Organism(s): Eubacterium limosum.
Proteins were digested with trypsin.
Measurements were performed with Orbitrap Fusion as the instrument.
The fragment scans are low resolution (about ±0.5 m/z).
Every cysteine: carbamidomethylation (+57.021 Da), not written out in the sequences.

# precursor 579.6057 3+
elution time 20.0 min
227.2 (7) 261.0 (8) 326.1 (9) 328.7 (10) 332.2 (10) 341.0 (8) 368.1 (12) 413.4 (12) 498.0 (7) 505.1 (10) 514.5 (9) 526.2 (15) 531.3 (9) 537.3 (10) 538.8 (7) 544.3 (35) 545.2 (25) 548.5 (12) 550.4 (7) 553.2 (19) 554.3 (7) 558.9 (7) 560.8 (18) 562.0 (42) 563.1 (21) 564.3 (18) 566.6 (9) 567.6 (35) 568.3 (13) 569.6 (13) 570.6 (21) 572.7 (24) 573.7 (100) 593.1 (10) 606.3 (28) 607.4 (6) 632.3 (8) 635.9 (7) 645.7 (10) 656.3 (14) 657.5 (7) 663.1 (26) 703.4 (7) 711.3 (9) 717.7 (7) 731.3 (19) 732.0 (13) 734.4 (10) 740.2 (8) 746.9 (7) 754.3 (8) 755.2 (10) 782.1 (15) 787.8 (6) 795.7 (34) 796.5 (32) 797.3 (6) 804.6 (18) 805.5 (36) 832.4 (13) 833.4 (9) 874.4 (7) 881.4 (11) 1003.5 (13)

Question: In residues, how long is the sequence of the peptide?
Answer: A total of 13 residues.

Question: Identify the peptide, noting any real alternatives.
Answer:
- YFRDEYEAHIHEK, probability 99%

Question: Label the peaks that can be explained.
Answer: 413.4: y3 | 526.2: y4 | 332.2: y5²⁺ | 734.4: y6 | 368.1: y6²⁺ | 635.9: y10²⁺ | 711.3: b5 | 874.4: b6 | 1003.5: b7 | 606.3: b9²⁺ | 731.3: b11²⁺ | 795.7: b12²⁺ | 663.1: b10²⁺ or y5 | 573.7: p-H2O³⁺